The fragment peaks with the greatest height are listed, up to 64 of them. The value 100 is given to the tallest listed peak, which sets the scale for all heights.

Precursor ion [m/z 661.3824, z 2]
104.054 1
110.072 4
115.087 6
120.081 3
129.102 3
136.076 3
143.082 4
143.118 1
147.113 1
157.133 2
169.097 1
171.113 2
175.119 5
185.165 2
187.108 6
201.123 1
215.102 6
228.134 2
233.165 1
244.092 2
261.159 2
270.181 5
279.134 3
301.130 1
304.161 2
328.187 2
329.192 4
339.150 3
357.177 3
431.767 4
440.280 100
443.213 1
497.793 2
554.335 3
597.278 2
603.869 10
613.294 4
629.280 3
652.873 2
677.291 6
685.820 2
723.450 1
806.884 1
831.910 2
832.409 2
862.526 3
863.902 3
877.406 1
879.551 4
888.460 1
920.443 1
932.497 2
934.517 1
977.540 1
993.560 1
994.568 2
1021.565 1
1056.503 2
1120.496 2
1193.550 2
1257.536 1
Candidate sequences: {"DVLDPALLRPGR": "high"}
Chemical formula: C58H100N18O17 | Theoretical neutral mass: 1320.7514 Da | Precursor mass error: -0.9 ppm | Intensity explained: 60% | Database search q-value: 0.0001 | Species: Paracoccus denitrificans | Precursor neutral mass: 1320.750 Da | Residues whose order the peaks leave open: P5-R9, P10-G11
Marked peaks:
mz,ion
175.12,y1 +R
329.19,y3 +PG
879.55,y8
440.28,y8(2+)
497.79,y9(2+) +D
554.34,y10(2+) +L
603.87,y11(2+) +V
215.10,b2 +DV
328.19,b3 +L
443.21,b4 +D
862.53,y8-17
431.77,y8-17(2+)
187.11,a2
652.87,p-17(2+)
169.10,int PA

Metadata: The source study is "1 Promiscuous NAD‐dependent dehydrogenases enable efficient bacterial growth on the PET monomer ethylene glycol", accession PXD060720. The material is from Paracoccus denitrificans SD1. Sample details: material: cells. Proteins were digested with trypsin. How were the spectra acquired? On Orbitrap Exploris 480, using HCD.